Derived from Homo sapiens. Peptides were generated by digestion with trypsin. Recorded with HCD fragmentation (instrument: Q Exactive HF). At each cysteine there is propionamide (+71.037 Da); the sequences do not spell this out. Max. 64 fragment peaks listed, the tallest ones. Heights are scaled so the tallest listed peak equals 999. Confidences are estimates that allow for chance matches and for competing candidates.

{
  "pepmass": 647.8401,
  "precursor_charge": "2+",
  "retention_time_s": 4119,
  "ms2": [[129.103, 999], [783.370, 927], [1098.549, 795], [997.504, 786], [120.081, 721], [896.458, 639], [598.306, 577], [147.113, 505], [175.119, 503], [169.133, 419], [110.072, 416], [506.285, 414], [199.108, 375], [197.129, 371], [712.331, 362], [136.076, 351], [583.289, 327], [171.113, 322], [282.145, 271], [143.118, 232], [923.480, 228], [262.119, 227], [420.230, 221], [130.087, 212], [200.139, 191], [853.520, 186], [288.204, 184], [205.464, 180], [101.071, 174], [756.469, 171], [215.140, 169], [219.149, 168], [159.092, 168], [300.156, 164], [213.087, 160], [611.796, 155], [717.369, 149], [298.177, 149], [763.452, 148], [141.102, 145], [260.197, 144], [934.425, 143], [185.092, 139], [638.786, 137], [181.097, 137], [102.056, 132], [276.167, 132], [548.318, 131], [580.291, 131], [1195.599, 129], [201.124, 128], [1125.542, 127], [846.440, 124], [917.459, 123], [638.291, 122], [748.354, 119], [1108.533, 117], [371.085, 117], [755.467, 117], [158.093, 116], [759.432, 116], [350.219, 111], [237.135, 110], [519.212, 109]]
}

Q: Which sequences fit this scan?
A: VPTTLAEYCVK
Confidence in the match: 99%

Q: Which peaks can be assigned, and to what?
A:
- immonium E, 102.06
- y_1-H2O, 129.10
- y_1-NH3, 130.09
- immonium Y, 136.08
- y_1, 147.11
- a_2, 169.13
- PT-CO internal, 171.11
- PT-H2O internal, 181.10
- b_2, 197.13
- PT internal, 199.11
- TL internal, 215.14
- PTT-H2O internal, 282.15
- b_3, 298.18
- PTT internal, 300.16
- y_3, 420.23
- y_4, 583.29
- y_10++, 598.31
- y_5, 712.33
- y_6, 783.37
- y_7, 896.46
- y_8, 997.50
- y_9, 1098.55
- y_10, 1195.60

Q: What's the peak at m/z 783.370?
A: The ion y_6 gives the peak at m/z 783.370; it corresponds to the last 6 residues (AEYCVK), charge 1+.

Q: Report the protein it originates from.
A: Ubiquitin-conjugating enzyme E2 R1 (CDC34, P49427), residues 183 to 193.

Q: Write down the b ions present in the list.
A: b2 and b3.

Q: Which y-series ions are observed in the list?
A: y1, y3, y4, y5, y6, y7, y8, y9 and y10.